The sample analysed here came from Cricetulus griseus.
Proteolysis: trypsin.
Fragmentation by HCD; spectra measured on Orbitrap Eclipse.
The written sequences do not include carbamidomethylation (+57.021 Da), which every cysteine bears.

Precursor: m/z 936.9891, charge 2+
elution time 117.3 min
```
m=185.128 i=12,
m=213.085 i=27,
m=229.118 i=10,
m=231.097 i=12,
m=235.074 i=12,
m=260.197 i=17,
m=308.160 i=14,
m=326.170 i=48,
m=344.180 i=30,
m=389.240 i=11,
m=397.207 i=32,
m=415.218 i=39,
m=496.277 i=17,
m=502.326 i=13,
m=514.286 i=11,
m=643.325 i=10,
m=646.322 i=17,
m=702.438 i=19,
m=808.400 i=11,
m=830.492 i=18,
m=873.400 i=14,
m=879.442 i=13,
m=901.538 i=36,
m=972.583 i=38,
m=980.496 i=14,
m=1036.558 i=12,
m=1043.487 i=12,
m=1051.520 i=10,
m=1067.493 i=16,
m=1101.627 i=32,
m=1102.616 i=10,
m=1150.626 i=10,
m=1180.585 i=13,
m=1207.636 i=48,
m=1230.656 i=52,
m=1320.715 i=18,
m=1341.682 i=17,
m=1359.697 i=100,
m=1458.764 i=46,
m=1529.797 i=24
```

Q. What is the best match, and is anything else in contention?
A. {"ETLAVEEEAAQSLLELK": 0.99}

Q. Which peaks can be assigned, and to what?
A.
LA internal 185.128
b2-H2O 213.085
VE internal 229.118
b2 231.097
y2 260.197
b3-H2O 326.170
b3 344.180
y3 389.240
b4-H2O 397.207
b4 415.218
b5-H2O 496.277
y4 502.326
b5 514.286
b6 643.325
y6 702.438
y7 830.492
y8 901.538
y9 972.583
b10 1043.487
y10 1101.627
y11 1230.656
y12-H2O 1341.682
y12 1359.697
y13 1458.764
y14 1529.797